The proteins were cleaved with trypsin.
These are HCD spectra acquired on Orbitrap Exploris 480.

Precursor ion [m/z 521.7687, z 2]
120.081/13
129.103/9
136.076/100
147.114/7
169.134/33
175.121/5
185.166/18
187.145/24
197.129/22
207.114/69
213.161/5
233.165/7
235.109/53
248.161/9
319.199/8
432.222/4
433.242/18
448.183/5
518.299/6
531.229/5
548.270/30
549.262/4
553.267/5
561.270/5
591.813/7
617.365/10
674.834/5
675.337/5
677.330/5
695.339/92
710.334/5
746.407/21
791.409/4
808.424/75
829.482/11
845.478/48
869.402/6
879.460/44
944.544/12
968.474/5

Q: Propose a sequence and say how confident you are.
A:
* YAIFDNATK: confident

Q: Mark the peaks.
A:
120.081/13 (F immonium)
129.103/9 (y1-H2O)
136.076/100 (Y immonium)
147.114/7 (y1)
169.134/33 (unassigned)
175.121/5 (unassigned)
185.166/18 (unassigned)
187.145/24 (unassigned)
197.129/22 (unassigned)
207.114/69 (a2)
213.161/5 (unassigned)
233.165/7 (unassigned)
235.109/53 (b2)
248.161/9 (y2)
319.199/8 (y3)
432.222/4 (unassigned)
433.242/18 (y4)
448.183/5 (FDNA internal)
518.299/6 (unassigned)
531.229/5 (unassigned)
548.270/30 (y5)
549.262/4 (unassigned)
553.267/5 (unassigned)
561.270/5 (unassigned)
591.813/7 (unassigned)
617.365/10 (unassigned)
674.834/5 (unassigned)
675.337/5 (unassigned)
677.330/5 (y6-H2O)
695.339/92 (y6)
710.334/5 (unassigned)
746.407/21 (unassigned)
791.409/4 (unassigned)
808.424/75 (y7)
829.482/11 (unassigned)
845.478/48 (unassigned)
869.402/6 (unassigned)
879.460/44 (y8)
944.544/12 (unassigned)
968.474/5 (unassigned)